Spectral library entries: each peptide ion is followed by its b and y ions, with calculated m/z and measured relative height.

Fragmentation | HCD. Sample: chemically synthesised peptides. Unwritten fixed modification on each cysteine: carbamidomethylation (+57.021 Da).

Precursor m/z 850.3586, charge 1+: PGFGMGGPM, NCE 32
155.0815 28 b(2)
247.1111 100 y(2)
302.1499 19 b(3)
304.1326 21 y(3)
359.1714 52 b(4)
361.1540 20 y(4)
490.2119 24 b(5)
492.1945 14 y(5)
547.2333 13 b(6)
549.2159 10 y(6)
604.2548 21 b(7)
696.2844 9 y(7)
701.3076 9 b(8)

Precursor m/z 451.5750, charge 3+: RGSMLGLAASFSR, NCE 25
175.1190 4 y(1)
248.6293 2 y(4)++
262.1510 5 y(2)
273.1469 3 b(5)++
284.1479 3 y(5)++
301.6576 7 b(6)++
319.6665 2 y(6)++
358.1996 12 b(7)++
376.2085 2 y(7)++
393.7182 11 b(8)++
409.2194 19 y(3)
429.2367 2 b(9)++
432.2024 16 b(4)
472.7527 1 b(10)++
496.2514 62 y(4)
545.2864 9 b(5)
546.2869 2 b(11)++
567.2885 74 y(5)
602.3079 100 b(6)
638.3256 60 y(6)
715.3920 57 b(7)
751.4097 3 y(7)
786.4291 17 b(8)
808.4312 7 y(8)
857.4662 2 b(9)

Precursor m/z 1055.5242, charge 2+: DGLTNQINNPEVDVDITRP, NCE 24
272.1717 16 y(2)
373.2194 16 y(3)
486.3035 26 y(4)
601.3304 26 y(5)
629.2889 16 b(6)
700.3988 15 y(6)
742.3730 22 b(7)
815.4258 45 y(7)
862.4341 15 y(15)++
914.4942 23 y(8)
970.4589 25 b(9)
997.9926 26 b(18)++
1140.5895 100 y(10)
1254.6324 23 y(11)
1368.6754 43 y(12)

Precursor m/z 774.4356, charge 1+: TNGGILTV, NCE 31
216.0979 27 b(2)
219.1339 19 y(2)
273.1194 11 b(3)
330.1408 100 b(4)
332.2180 8 y(3)
443.2249 62 b(5)
556.3090 15 b(6)
657.3566 9 b(7)

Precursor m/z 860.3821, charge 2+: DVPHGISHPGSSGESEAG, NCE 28
276.1190 1 y(3)
312.1554 2 b(3)
363.1510 2 y(4)
449.2143 7 b(4)
506.2358 3 b(5)
549.2151 1 y(6)
586.2782 1 b(12)++
619.3198 5 b(6)
636.2471 1 y(7)
679.3102 9 b(14)++
704.8080 6 y(15)++
706.3519 3 b(7)
722.8262 5 b(15)++
753.3344 100 y(16)++
787.3475 27 b(16)++
802.8686 9 y(17)++
822.8661 25 b(17)++
843.4108 14 b(8)
877.3534 31 y(10)
997.4850 2 b(10)
1014.4123 1 y(11)
1084.5171 1 b(11)
1101.4443 5 y(12)
1214.5284 2 y(13)
1271.5498 10 y(14)
1357.6132 1 b(14)
1408.6088 2 y(15)

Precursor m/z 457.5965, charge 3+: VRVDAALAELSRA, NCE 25
223.6397 2 y(4)++
246.1561 5 y(2)
288.1610 1 y(5)++
306.6768 5 b(6)++
323.6796 8 y(6)++
333.1881 29 y(3)
363.2189 9 b(7)++
380.2216 3 y(7)++
398.7374 6 b(8)++
446.2722 52 y(4)
463.2587 2 b(9)++
470.2722 3 b(4)
541.3093 12 b(5)
558.3064 1 y(11)++
575.3148 65 y(5)
612.3464 100 b(6)
641.3673 2 b(12)++
646.3519 61 y(6)
725.4304 56 b(7)
759.4359 6 y(7)
796.4676 16 b(8)
925.5101 9 b(9)

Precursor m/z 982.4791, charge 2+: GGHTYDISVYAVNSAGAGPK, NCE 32
244.1656 23 y(2)
252.1091 83 b(3)
301.1870 76 y(3)
353.1568 100 b(4)
372.2242 33 y(4)
429.2456 80 y(5)
500.2827 31 y(6)
516.2201 23 b(5)
587.3148 68 y(7)
631.2471 44 b(6)
701.3577 41 y(8)
831.3632 21 b(8)
871.4632 36 y(10)
1034.5265 35 y(11)
1133.5950 22 y(12)
1220.6270 39 y(13)
1448.7380 38 y(15)
1611.8013 34 y(16)
1712.8490 36 y(17)

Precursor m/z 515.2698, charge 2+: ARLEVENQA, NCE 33
218.1135 5 y(2)
228.1455 8 b(2)
235.6397 3 b(4)++
332.1565 3 y(3)
341.2296 6 b(3)
349.6952 4 b(6)++
406.7167 3 b(7)++
470.2722 76 b(4)
470.7460 6 b(8)++
569.3406 84 b(5)
698.3832 100 b(6)
812.4261 52 b(7)
940.4847 3 b(8)

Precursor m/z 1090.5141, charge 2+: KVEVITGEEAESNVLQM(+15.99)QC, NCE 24
179.0485 6 y(1)
307.1071 44 y(2)
357.2133 7 b(3)
454.1425 100 y(3)
456.2816 22 b(4)
569.3657 47 b(5)
582.2010 64 y(4)
670.4134 25 b(6)
695.2851 69 y(5)
727.4349 6 b(7)
743.3752 6 b(14)++
794.3535 15 y(6)
856.4775 22 b(8)
863.9465 4 b(16)++
908.3964 13 y(7)
937.4642 25 b(17)++
985.5201 27 b(9)
995.4285 30 y(8)
1001.4935 38 b(18)++
1056.5571 29 b(10)
1124.4711 16 y(9)
1185.5997 47 b(11)
1195.5082 15 y(10)
1272.6318 18 b(12)
1324.5508 11 y(11)
1386.6747 14 b(13)
1485.7432 57 b(14)
1510.6149 11 y(13)
1598.8271 55 b(15)
1611.6625 15 y(14)
1724.7466 4 y(15)
1726.8857 38 b(16)
1873.9211 12 b(17)

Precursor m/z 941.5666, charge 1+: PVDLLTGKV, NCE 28
197.1284 6 b(2)
246.1812 5 y(2)
303.2027 8 y(3)
312.1554 60 b(3)
404.2504 40 y(4)
425.2395 100 b(4)
517.3344 27 y(5)
538.3235 60 b(5)
630.4185 24 y(6)
639.3712 43 b(6)
696.3926 23 b(7)
745.4454 19 y(7)
824.4876 53 b(8)
844.5139 3 y(8)